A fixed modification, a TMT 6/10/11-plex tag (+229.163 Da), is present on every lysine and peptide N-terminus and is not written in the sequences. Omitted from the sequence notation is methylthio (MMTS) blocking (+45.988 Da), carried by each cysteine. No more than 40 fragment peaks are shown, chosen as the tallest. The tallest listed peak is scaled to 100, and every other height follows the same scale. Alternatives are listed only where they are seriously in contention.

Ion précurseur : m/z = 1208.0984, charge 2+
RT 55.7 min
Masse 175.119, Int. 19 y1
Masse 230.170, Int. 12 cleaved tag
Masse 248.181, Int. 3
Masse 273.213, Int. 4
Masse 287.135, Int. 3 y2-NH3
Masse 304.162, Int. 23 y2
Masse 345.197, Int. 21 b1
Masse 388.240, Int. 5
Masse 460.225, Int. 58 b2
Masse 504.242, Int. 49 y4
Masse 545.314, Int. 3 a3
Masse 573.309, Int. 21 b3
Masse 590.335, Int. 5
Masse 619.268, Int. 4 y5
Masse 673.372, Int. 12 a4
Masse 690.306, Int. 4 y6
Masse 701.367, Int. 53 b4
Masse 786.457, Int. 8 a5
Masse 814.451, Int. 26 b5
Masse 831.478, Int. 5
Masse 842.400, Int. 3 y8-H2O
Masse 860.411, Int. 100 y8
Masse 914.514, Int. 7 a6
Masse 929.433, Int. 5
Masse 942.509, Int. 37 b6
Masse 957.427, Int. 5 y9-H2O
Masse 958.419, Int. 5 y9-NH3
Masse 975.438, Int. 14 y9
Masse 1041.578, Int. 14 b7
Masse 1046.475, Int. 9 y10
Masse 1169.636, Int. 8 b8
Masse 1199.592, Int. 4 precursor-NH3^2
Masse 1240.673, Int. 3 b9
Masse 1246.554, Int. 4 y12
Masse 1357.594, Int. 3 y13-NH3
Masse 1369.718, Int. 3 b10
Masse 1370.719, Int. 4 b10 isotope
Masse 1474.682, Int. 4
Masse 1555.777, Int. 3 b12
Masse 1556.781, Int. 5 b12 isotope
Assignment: N(+0.98)DLQLQVQAEADGLADAEER
Conf.: 99%
Mods: deamidation on N1
Mass error: +2.4 ppm
Intensity explained: 95%
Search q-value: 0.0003
From protein: Myosin-4 (Myh4, Q5SX39)
Protein positions: 889-908
Organism: Mus musculus
Precursor neutral mass: 2414.182 Da
Order not shown by the fragments: G13-L14, A17-E18

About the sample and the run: Sample source (organism): Mus musculus. The sample: strain: C57BL/6J; material: quadriceps muscle; extract: TiO2 phosphopeptide enrichment (acetyl-lysine flow-through); sex: male; mixed groups: young, aged, aged + Corylin, pooled reference. Digestion: trypsin. Analysis was carried out on Orbitrap Fusion Lumos.